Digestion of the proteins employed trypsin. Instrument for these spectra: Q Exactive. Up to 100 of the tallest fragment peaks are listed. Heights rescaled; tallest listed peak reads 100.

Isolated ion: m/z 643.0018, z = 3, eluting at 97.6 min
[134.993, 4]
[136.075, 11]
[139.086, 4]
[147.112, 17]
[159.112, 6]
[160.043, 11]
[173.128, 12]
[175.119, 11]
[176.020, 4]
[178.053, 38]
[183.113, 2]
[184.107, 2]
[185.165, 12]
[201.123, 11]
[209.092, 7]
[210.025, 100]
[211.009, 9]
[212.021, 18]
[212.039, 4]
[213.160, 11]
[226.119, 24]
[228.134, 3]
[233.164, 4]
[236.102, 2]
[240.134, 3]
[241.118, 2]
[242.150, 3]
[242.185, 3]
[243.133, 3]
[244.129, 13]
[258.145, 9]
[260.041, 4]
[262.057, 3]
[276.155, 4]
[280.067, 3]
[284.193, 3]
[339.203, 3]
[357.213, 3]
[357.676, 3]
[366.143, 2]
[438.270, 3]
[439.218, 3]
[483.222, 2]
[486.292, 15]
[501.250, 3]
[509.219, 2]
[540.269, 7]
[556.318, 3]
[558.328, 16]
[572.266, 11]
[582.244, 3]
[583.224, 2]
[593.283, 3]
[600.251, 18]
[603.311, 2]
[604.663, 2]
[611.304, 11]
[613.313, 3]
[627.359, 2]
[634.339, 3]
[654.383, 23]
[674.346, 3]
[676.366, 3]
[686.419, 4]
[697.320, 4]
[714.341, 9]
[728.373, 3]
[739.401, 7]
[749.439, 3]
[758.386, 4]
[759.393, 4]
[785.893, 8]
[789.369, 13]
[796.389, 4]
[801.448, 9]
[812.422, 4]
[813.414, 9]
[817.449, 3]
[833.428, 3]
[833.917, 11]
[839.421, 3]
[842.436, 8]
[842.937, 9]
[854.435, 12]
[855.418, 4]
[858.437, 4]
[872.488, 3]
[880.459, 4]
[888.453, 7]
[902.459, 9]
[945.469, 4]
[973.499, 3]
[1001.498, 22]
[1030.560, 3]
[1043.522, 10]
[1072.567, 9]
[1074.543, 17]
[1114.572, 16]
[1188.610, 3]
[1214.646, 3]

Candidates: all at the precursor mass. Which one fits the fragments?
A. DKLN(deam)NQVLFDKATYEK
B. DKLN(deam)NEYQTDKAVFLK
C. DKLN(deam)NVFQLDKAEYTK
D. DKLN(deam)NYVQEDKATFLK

Answer: A
Matched b and y fragment ions: 19 for A, 6 for B, 11 for C and 6 for D.

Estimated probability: 85%
Other candidates: DKLNN(deam)QVLFDKATYEK (10%)
Ions assigned for the first candidate:
136.075 → Imm-Y
147.112 → y1
226.119 → b2-H2O
244.129 → b2
258.145 → y2-H2O
276.155 → y2
339.203 → b3-H2O
357.213 → b3
357.676 → b6²⁺
439.218 → y3
501.250 → y8²⁺
540.269 → y4
593.283 → y5-H2O
611.304 → y5
697.320 → b6-NH3
714.341 → b6
728.373 → y12²⁺
739.401 → y6
785.893 → y13²⁺
796.389 → b7-NH3
813.414 → b7
833.428 → y14-H2O²⁺
833.917 → y14-NH3²⁺
842.436 → y14²⁺
842.937 → y14²⁺ M+1
854.435 → y7
1001.498 → y8
1114.572 → y9
1188.610 → b10